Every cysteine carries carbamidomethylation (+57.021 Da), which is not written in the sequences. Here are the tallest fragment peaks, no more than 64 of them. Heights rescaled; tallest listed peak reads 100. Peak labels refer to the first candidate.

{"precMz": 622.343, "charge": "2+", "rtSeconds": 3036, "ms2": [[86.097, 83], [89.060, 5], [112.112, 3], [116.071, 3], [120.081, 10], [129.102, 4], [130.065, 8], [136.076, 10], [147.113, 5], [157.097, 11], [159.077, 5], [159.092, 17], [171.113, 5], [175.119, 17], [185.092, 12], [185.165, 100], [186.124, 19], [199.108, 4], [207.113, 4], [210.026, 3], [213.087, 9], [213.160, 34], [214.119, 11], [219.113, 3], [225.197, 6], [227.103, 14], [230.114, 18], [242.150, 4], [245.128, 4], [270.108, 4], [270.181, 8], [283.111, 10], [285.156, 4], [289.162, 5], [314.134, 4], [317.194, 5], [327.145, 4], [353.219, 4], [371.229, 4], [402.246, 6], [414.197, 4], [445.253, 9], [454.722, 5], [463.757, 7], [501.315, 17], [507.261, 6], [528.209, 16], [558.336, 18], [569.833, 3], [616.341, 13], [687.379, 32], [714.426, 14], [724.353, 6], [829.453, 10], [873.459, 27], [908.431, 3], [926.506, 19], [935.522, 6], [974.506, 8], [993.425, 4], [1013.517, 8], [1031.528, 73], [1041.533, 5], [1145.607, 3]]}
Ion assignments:
mz,ion
175.119,y1 +R
289.162,y2 +N
402.246,y3 +L
501.315,y4 +V
616.341,y5 +D
687.379,y6 +A
873.459,y7 +W
974.506,y8 +T
1031.528,y9 +G
213.160,b2 +VI
270.181,b3 +G
371.229,b4 +T
1013.517,y9-18
507.261,y9-18^2
353.219,b4-18
185.165,a2
159.077,internal-GT
171.113,internal-IG
86.097,immonium L/I
159.092,immonium W
Call: VIGTWADVLNR
Conf.: 0.99
Alternatives: none found
Modifications: none | Chemical formula: C56H90N16O16 | Monoisotopic mass: 1242.6721 Da | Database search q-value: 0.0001 | Protein match: Photosystem II protein D1 2 (psbA2, P16033) | Species: Synechocystis sp. | Observed mass: 1242.671 Da | Order not shown by the fragments: V1-I2

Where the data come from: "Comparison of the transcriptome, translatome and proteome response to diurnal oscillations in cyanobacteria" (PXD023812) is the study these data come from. Origin (species): Synechocystis sp. PCC 6803 substr. GT-I. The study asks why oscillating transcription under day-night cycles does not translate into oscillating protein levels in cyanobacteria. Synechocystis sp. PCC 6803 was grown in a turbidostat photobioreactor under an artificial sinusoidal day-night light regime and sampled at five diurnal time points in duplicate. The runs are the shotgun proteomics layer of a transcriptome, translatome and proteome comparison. The sample: strain: PCC 6803 substrain GT-I; material: cells; medium: BG-11; setting: turbidostat photobioreactor, artificial day-night light regime, 7% CO2. The proteins underwent trypsin digestion. The measurements used Q Exactive HF as the mass spectrometer and HCD for fragmentation.